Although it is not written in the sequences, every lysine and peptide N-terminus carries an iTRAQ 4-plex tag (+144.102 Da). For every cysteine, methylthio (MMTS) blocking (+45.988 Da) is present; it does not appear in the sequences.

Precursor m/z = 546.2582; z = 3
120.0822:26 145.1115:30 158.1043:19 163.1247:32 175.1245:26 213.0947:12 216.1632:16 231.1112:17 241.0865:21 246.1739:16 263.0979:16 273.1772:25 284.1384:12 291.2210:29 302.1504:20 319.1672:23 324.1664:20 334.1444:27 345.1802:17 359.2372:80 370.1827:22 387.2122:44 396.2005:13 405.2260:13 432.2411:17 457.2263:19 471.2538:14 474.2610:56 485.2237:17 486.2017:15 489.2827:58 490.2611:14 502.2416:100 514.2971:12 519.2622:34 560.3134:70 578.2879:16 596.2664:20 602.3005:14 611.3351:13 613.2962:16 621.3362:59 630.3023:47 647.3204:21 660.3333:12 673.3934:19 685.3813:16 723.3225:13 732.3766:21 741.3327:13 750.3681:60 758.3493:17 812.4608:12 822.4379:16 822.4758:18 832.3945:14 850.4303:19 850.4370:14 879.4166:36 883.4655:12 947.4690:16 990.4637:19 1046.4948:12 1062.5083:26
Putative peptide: QNDQQEEFDAIR - 99%
Modifications: only the fixed ones
Chemical formula: C65[13C]3H105N20[15N]O26
Share of listed intensity explained: 39%
Bonds covered: 8 of 11
Measured neutral mass: 1635.753 Da
Residues whose order the peaks leave open: Q1-N2, A10-R12
Matched peaks: immonium F = 120.08, y3 = 359.24, b2-NH3 = 370.18, b2 = 387.21, y4 = 474.26, b3 = 502.24, a4 = 602.30, y5 = 621.34, b4 = 630.30, y6-H2O = 732.38, b5-NH3 = 741.33, y6 = 750.37, b5 = 758.35, y7 = 879.42, y8-NH3 = 990.46

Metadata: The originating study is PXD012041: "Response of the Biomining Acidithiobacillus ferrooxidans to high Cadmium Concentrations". organism=Acidithiobacillus ferrooxidans ATCC 53993. Experimental condition: strain: ATCC 53993; material: cells; itraq mix: control (114), adapted to 100 mM CdSO4 (115), 60 min shock in 75 mM CdSO4 (116). Digest: trypsin. MS/MS acquired on TripleTOF 5600.